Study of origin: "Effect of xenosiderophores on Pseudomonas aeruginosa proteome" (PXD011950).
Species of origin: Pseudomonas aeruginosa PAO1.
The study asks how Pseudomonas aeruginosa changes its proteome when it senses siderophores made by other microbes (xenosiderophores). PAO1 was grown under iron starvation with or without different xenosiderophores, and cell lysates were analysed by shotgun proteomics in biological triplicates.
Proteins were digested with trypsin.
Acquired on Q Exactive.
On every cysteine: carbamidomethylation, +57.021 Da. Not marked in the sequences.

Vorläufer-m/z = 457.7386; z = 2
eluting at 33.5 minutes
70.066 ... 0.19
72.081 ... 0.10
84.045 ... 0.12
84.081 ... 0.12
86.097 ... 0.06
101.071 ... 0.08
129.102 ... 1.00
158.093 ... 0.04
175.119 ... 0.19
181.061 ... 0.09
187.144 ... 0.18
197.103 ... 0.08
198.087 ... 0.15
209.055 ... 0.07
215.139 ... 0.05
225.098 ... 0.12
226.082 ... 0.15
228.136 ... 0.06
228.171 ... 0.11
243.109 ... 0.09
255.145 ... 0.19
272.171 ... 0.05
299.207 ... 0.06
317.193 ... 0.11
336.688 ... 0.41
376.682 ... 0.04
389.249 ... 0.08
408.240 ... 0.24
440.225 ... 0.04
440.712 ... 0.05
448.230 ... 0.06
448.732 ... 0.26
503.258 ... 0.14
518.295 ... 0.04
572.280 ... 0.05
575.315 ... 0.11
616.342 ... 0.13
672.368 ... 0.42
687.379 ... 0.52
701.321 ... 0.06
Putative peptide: QNPGETLR (confident)
Monoisotopic mass: 913.4617 Da | Precursor mass error: +1.0 ppm | Share of listed intensity explained: 39% | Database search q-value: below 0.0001 | Species: Pseudomonas aeruginosa | Residues whose order the peaks leave open: Q1-N2, T6-L7
Annotation:
70.07	immonium P
84.05	immonium E-18
86.10	immonium L/I
101.07	a1
158.09	y1-17
175.12	y1
225.10	b2-18
226.08	b2-17
243.11	b2
336.69	y6^2
389.25	y3
448.73	precursor-18^2
518.30	y4
575.32	y5
672.37	y6
Likely interfering peptide: VKALADAAR (2+), giving b2 228.17, b3 299.21, y3 317.19, y5 503.26, y6 616.34, y7 687.38